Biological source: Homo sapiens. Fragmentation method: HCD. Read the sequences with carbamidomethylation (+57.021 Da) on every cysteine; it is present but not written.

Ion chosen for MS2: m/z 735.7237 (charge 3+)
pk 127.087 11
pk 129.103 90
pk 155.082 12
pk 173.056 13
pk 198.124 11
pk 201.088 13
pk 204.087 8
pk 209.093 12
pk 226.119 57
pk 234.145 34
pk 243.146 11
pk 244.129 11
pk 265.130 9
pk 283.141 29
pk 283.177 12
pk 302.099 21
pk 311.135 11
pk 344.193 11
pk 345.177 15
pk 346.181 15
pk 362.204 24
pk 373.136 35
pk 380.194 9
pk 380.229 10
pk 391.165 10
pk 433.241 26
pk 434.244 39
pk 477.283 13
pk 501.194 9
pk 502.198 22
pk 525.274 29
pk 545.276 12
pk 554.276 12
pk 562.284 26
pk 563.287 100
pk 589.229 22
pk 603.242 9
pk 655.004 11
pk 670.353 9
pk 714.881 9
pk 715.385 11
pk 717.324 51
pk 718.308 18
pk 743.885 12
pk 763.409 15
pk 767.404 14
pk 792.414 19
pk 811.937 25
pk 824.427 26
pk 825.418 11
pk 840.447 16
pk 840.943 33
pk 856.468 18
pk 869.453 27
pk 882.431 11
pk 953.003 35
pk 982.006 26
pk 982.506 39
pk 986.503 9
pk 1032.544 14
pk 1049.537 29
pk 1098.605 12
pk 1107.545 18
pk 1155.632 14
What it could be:
1. GN[+0.9840]KPQGPPPPGKPQGPPPQGGSK (0.75)
2. GNKPQGPPPPGKPQGPPPQGGSK with an M+1 precursor (0.20)
Deamidation and a 13C precursor both add about 1 Da.
Species: Homo sapiens
Annotation, taking the likeliest candidate: 129.103 y1-H2O; 953.003 y20++; 234.145 y2; 525.274 y11++; 1049.537 y11; 283.141 b3-H2O; 824.427 y9; 811.937 y17++; 840.447 y18++; 763.409 y16++; 767.404 y8; 173.056 b2; 477.283 PPPGK internal; 283.177 PGK internal; 715.385 y15++ 13C; 380.229 PPGK internal; 670.353 y7; 714.881 y15++; 380.194 b4-H2O; 986.503 b21++